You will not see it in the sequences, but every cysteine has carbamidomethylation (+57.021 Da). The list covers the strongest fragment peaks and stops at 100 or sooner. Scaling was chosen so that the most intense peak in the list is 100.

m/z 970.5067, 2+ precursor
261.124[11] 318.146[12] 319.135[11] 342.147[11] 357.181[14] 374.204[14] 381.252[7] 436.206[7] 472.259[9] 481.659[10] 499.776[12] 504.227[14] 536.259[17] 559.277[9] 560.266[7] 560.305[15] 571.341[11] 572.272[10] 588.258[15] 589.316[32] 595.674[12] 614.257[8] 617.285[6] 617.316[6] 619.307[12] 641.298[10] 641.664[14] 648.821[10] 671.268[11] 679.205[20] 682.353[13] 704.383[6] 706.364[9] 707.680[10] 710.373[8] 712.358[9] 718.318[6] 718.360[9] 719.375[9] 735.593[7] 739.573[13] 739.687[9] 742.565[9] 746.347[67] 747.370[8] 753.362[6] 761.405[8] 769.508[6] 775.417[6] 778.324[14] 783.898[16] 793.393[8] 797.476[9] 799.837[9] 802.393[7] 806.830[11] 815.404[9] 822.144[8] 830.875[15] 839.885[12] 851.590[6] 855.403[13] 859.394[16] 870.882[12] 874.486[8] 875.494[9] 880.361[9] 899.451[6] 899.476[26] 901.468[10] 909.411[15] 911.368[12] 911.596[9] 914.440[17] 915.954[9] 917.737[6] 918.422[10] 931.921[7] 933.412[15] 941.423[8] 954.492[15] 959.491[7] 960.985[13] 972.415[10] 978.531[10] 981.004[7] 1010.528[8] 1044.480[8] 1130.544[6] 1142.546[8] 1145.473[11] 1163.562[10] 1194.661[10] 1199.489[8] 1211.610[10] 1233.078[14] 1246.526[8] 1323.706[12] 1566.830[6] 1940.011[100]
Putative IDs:
1) LM[Oxidation]LGWEPVVPLEEGLNK, 0.90
Modifications: oxidation on M2 | Molecular formula: C89H142N20O26S | Mass error: -7.0 ppm | Matched intensity: 28% | Backbone bonds with an ion: 7 of 16 | Protein: UDP-glucuronic acid decarboxylase 1 (UXS1, E1BMI4) | Measured neutral mass: 1938.999 Da | Order taken from the database: L1-M2, G4-W5, P7-V8, P10-E12, E13-K17
Annotated peaks:
m/z 261.124: b2
m/z 374.204: b3
m/z 499.776: y9^2
m/z 560.305: y5
m/z 589.316: y11-NH3^2
m/z 617.316: b5
m/z 682.353: b6-CH4SO
m/z 746.347: b6
m/z 783.898: y14^2
m/z 899.476: y8
m/z 1194.661: y11
m/z 1323.706: y12
m/z 1566.830: y14
m/z 1940.011: p

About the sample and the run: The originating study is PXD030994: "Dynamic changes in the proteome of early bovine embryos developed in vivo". Sample organism: Bos taurus. The protease used was trypsin. The instrument in this experiment was timsTOF Pro.